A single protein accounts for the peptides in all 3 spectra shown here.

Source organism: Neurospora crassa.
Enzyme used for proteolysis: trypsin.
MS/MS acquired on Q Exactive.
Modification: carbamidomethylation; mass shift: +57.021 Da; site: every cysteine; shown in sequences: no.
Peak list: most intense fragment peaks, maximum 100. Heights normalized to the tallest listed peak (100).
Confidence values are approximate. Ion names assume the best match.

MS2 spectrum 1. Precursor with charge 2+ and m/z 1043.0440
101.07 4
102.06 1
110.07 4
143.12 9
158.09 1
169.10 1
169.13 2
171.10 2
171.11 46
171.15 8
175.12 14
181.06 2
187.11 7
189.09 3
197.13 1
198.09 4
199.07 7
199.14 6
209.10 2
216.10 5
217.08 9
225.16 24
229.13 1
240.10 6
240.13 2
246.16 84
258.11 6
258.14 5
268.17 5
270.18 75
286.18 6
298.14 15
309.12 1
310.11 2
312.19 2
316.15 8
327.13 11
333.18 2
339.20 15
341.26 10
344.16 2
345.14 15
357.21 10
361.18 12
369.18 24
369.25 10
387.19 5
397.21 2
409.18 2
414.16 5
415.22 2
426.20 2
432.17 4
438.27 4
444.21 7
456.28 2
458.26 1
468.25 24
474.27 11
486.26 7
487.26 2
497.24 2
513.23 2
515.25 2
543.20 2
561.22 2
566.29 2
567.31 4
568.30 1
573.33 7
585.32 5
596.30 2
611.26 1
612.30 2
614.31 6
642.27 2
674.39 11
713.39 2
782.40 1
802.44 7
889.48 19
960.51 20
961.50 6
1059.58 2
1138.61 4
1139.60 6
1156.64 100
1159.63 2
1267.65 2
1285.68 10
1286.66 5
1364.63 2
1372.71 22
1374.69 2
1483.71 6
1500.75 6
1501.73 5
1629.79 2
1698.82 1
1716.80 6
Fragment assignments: 175.12 y1, 246.16 y2, 361.18 y3, 474.27 y4, 573.33 y5, 674.39 y6, 802.44 y7, 889.48 y8, 960.51 y9, 1059.58 y10, 1156.64 y11, 1285.68 y12, 1372.71 y13, 1500.75 y14, 171.11 b2, 270.18 b3, 369.25 b4, 456.28 b5, 585.32 b6, 713.39 b7, 158.09 y1-NH3, 229.13 y2-NH3, 344.16 y3-NH3, 1138.61 y11-H2O, 1139.60 y11-NH3, 1698.82 y16-H2O, 438.27 b5-H2O, 567.31 b6-H2O, 782.40 b8-H2O, 143.12 a2, 341.26 a4, 169.10 internal VS-H2O, 169.13 internal PV-CO, 171.15 internal VV-CO, 187.11 internal VS, 189.09 internal SE-CO, 197.13 internal PV, 198.09 internal QS-H2O, 199.07 internal SE-H2O, 199.14 internal VV, 216.10 internal QS, 217.08 internal SE, 240.10 internal EQ-H2O, 240.13 internal VAS-H2O, 258.11 internal EQ, 258.14 internal VAS, 268.17 internal PVA, 286.18 internal VVS, 298.14 internal VSE-H2O, 316.15 internal VSE, 327.13 internal SEQ-H2O, 345.14 internal SEQ, 357.21 internal AVVS, 397.21 internal EPVA, 415.22 internal VVSE, 432.17 internal SEQS, 444.21 internal VSEQ, 101.07 imm Q, 102.06 imm E
Best match: VAVVSEQSEPVASQTVLDAR (confidence 99%)

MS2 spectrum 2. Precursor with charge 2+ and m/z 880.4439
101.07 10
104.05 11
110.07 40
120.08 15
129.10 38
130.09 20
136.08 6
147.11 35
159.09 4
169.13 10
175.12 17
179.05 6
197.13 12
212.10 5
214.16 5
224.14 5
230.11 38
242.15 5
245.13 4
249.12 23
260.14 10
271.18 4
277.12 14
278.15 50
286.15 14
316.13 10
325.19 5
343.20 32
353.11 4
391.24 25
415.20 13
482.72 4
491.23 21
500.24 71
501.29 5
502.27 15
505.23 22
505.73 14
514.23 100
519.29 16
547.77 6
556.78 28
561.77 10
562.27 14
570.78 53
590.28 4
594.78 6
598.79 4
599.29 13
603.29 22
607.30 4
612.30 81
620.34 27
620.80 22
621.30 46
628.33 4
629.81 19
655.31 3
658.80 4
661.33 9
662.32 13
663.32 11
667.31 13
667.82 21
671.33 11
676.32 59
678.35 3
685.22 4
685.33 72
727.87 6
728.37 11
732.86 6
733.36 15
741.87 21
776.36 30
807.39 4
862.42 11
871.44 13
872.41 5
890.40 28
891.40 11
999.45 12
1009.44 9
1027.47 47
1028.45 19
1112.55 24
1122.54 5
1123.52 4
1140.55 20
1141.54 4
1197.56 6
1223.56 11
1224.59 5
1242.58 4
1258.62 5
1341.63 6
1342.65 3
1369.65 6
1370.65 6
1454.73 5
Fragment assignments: 147.11 y1, 278.15 y2, 391.24 y3, 519.29 y4, 620.34 y5, 628.33 y10++, 277.12 b2, 505.23 b4, 661.33 b5, 776.36 b6, 890.40 b7, 1027.47 b8, 514.23 b8++, 1140.55 b9, 570.78 b9++, 621.30 b10++, 1369.65 b11, 685.33 b11++, 741.87 b12++, 807.39 b13++, 129.10 y1-H2O, 130.09 y1-NH3, 260.14 y2-H2O, 501.29 y4-H2O, 502.27 y4-NH3, 1009.44 b8-H2O, 505.73 b8-NH3++, 1122.54 b9-H2O, 1123.52 b9-NH3, 561.77 b9-H2O++, 562.27 b9-NH3++, 612.30 b10-H2O++, 676.32 b11-H2O++, 732.86 b12-H2O++, 733.36 b12-NH3++, 249.12 a2, 1112.55 a9, 871.44 p-H2O++, 212.10 internal TQ-H2O, 214.16 internal QL-CO, 230.11 internal TQ, 242.15 internal QL, 245.13 internal LM, 325.19 internal LTQ-H2O, 343.20 internal LTQ, 101.07 imm Q, 104.05 imm M, 110.07 imm H, 120.08 imm F, 1370.65 b11 M+1
Best match: EFLDRDNHLTQLMK (confidence 99%)

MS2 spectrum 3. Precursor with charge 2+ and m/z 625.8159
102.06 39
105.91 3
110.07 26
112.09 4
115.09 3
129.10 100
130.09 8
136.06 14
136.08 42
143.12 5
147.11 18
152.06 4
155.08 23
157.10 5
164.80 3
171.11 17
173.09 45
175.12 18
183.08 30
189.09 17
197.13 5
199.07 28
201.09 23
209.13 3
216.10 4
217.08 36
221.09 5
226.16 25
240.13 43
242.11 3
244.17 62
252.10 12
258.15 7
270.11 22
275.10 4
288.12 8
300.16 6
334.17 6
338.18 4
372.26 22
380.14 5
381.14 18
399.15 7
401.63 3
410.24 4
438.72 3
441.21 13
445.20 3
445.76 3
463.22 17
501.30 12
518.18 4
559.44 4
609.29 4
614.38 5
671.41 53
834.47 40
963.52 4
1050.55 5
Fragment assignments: 147.11 y1, 244.17 y2, 372.26 y3, 501.30 y4, 614.38 y5, 671.41 y6, 834.47 y7, 963.52 y8, 1050.55 y9, 201.09 b2, 288.12 b3, 129.10 y1-H2O, 130.09 y1-NH3, 226.16 y2-H2O, 183.08 b2-H2O, 270.11 b3-H2O, 399.15 b4-H2O, 102.06 a1, 173.09 a2, 143.12 internal GL-CO, 171.11 internal GL, 189.09 internal SE-CO, 199.07 internal SE-H2O, 217.08 internal SE, 221.09 internal YG, 240.13 internal EK-H2O, 258.15 internal EK, 300.16 internal GLE, 334.17 internal YGL, 380.14 internal SEY, 463.22 internal EYGL, 136.08 imm Y
Best match: EASEYGLEKPK (confidence 99%)

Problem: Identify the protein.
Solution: Sulfite reductase [NADPH] subunit beta (cys-4, Q7S8U6).